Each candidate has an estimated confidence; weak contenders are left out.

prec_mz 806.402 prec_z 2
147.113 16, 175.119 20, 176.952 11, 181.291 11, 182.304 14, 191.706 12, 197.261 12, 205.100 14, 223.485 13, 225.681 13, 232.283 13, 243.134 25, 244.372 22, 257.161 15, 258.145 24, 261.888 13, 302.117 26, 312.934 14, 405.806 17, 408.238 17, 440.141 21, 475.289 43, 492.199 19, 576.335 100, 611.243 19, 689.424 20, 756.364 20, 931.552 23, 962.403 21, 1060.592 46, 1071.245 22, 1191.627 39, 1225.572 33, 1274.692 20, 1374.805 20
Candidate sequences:
1. STMTMEELLTSLQK, probability 99%
Modifications: none | Chemical formula: C67H118N16O25S2 | Theoretical neutral mass: 1610.7895 Da | Bonds covered: 7 of 13 | Measured neutral mass: 1610.789 Da | Order not fixed by the main ion series: S1-T4, E7-L8, S11-Q13
Annotation:
  147.113 y(1)
  475.289 y(4)
  576.335 y(5)
  689.424 y(6)
  931.552 y(8)
  1060.592 y(9)
  1191.627 y(10)
  257.161 y(2)-H2O
  258.145 y(2)-NH3
  302.117 b(3)-H2O
  243.134 internal-EL

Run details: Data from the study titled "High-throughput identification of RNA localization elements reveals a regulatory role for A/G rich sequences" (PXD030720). Sample origin: Mus musculus. The sample: material: RNA pull-down eluate from differentiated neuronal cell lysate; extract: desthiobiotinylated RNA affinity purification. Protease for the digest: trypsin. Data acquired on Q Exactive HF. These are deconvoluted peaks, so an ion of higher charge, the precursor included, can appear at its 1+ m/z.